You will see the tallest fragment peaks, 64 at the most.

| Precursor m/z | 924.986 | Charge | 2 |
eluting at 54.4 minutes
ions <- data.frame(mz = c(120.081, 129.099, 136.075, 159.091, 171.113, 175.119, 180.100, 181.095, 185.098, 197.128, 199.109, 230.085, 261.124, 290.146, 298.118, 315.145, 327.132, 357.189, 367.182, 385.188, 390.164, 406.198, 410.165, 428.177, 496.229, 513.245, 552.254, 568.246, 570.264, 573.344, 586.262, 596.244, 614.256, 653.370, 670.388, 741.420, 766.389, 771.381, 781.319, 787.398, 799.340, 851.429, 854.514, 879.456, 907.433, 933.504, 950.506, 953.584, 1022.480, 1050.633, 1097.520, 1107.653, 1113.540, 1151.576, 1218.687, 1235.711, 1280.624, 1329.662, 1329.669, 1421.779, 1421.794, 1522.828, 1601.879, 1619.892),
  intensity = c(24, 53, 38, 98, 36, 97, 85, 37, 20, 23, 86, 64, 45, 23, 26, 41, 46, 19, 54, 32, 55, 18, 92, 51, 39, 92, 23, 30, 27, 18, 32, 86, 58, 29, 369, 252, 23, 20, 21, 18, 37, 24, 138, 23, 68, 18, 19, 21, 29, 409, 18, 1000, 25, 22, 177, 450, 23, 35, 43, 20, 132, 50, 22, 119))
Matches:
1. NDPTWQGPVLAPGLIDR (almost certain, 99%)
Mods: none
Calculated monoisotopic mass: 1847.9530 Da
Intensity explained: 80%
Backbone bonds with an ion: 13 of 16
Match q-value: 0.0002
Measured neutral mass: 1847.957 Da
Ion assignments: 175.119 (y1) | 290.146 (y2) | 573.344 (y5) | 670.388 (y6) | 741.420 (y7) | 854.514 (y8) | 953.584 (y9) | 1050.633 (y10) | 1107.653 (y11) | 1235.711 (y12) | 1421.794 (y13) | 1522.828 (y14) | 1619.892 (y15) | 327.132 (b3) | 428.177 (b4) | 614.256 (b5) | 799.340 (b7) | 653.370 (y6-NH3) | 1218.687 (y12-NH3) | 1601.879 (y15-H2O) | 410.165 (b4-H2O) | 596.244 (b5-H2O) | 781.319 (b7-H2O) | 586.262 (a5) | 171.113 (int(GL)) | 197.128 (int(PV)) | 199.109 (int(PT)) | 315.145 (int(WQ)) | 385.188 (int(PTW)) | 513.245 (int(PTWQ)) | 570.264 (int(PTWQG)) | 159.091 (imm W)

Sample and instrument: Peptides were generated by digestion with trypsin.